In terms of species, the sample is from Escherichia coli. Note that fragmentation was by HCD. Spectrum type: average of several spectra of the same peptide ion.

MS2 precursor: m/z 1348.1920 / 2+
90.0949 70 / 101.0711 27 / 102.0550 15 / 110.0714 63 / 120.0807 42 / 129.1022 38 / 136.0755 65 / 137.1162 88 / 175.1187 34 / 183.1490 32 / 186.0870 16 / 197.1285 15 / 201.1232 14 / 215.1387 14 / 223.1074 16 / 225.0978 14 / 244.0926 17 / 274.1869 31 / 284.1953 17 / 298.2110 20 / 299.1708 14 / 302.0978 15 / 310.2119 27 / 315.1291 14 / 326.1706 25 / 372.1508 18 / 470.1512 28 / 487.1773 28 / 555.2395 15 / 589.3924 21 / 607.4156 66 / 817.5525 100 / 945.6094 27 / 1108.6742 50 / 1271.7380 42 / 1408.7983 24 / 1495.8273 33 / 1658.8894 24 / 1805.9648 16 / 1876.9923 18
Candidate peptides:
* VK[Deamidated]N[Deamidated]GENALAFYSHYYQ[Deamidated]PLPLVLR, probability 30%
* VK[Deamidated]N[Deamidated]GEN[Deamidated]ALAFYSHYYQPLPLVLR, probability 20%
* LQIPM[Oxidation]QIYSADGELIAQYGEKRR, probability 10%
* VK[Deamidated]NGEN[Deamidated]ALAFYSHYYQ[Deamidated]PLPLVLR, probability 5%
* other, probability 35%
Ions assigned (first sequence):
102.06,immonium E
110.07,immonium H
120.08,immonium F
136.08,immonium Y
175.12,y1
326.17,b3-H2O